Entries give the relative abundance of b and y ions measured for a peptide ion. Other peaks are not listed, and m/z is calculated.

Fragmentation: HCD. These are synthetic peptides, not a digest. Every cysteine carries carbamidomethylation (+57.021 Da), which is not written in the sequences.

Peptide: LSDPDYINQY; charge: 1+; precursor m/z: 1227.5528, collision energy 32
310.140 <10> <y2>
316.150 <13> <b3>
413.203 <3> <b4>
424.183 <16> <y3>
528.230 <18> <b5>
537.267 <5> <y4>
691.293 <100> <b6>
700.330 <4> <y5>
804.377 <47> <b7>
912.410 <16> <y7>
918.420 <13> <b8>
1046.479 <10> <b9>

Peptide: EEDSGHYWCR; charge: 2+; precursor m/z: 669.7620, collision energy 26
175.119 <16> <y1>
259.092 <12> <b2>
335.150 <30> <y2>
374.119 <7> <b3>
411.179 <35> <y5^2>
439.690 <13> <y6^2>
461.151 <1> <b4>
483.206 <75> <y7^2>
518.173 <2> <b5>
521.229 <70> <y3>
540.719 <81> <y8^2>
605.241 <31> <y9^2>
655.232 <36> <b6>
684.292 <100> <y4>
818.295 <24> <b7>
821.351 <33> <y5>
878.373 <34> <y6>
965.405 <27> <y7>
1004.374 <9> <b8>
1080.432 <43> <y8>
1164.405 <9> <b9>

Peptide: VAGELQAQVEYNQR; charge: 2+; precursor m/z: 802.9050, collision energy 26
171.113 <9> <b2>
175.119 <5> <y1>
228.134 <9> <b3>
303.178 <6> <y2>
357.177 <22> <b4>
417.220 <17> <y3>
470.261 <16> <b5>
568.278 <4> <y9^2>
580.284 <25> <y4>
598.320 <19> <b6>
624.820 <8> <y10^2>
669.357 <15> <b7>
709.326 <55> <y5>
717.852 <9> <y12^2>
753.371 <5> <y13^2>
797.415 <14> <b8>
808.395 <46> <y6>
896.484 <11> <b9>
936.453 <53> <y7>
1007.490 <100> <y8>
1025.526 <7> <b10>
1135.549 <70> <y9>
1188.589 <3> <b11>
1248.633 <31> <y10>
1377.676 <2> <y11>
1430.691 <1> <b13>
1434.697 <10> <y12>